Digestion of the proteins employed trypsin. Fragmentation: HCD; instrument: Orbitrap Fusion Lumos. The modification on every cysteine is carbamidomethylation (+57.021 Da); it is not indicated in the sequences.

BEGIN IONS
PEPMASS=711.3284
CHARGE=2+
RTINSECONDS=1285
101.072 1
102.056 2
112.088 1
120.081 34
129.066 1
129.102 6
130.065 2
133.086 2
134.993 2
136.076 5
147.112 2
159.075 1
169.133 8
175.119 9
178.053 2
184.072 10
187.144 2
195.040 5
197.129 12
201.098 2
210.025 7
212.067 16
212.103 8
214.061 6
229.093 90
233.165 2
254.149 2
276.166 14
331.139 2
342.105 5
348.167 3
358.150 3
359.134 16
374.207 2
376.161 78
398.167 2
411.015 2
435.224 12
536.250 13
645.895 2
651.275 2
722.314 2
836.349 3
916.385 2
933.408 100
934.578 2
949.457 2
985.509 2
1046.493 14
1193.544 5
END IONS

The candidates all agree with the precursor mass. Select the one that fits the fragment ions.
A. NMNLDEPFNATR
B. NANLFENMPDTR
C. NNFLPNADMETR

Answer: C

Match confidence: firm
Annotation:
ion	m/z
y8	933.408
b2	229.093
b3	376.161
immonium F	120.081
b3-17	359.134
b2-17	212.067
y9	1046.493
y2	276.166
y4	536.250
y1	175.119
internal-PN	212.103
b3-18	358.150
a3	348.167
y7	836.349
a2	201.098
y6	722.314
internal-PNAD	398.167
y8-17	916.385
y5	651.275
immonium E	102.056
immonium R-17	112.088